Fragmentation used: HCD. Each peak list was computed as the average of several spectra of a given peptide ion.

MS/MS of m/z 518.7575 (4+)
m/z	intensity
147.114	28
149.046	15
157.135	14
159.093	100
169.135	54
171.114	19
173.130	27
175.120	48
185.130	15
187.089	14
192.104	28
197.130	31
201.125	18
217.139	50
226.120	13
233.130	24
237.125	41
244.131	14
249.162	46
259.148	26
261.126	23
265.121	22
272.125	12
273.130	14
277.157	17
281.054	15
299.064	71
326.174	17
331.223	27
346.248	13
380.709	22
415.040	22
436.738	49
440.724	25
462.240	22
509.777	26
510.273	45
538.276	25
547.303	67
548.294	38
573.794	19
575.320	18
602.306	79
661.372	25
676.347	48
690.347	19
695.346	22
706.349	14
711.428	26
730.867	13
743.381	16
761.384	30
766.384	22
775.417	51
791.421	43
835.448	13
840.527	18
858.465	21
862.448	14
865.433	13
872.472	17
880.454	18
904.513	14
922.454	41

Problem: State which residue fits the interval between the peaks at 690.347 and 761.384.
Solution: Gap: 71.037 | Match: alanine (A) | Residue mass: 71.037

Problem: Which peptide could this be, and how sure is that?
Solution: {"YTYLAAWGAADKADGGDKAK": "99%"}

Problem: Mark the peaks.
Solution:
mz,ion
147.114,y1
159.093,W immonium
201.125,y2-NH3
237.125,a2
265.121,b2
346.248,y3
538.276,y11++
573.794,y12++
575.320,y6
602.306,y13++
690.347,y7
695.346,y14++
730.867,y15++
743.381,y8-H2O
761.384,y8
766.384,y16++

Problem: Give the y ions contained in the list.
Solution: y1, y3, y6, y7, y8, y11, y12, y13, y14, y15 and y16.

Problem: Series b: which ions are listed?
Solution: b2.

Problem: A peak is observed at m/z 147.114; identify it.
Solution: The peak at m/z 147.114 belongs to y1, i.e. the last residue (K), charge 1+.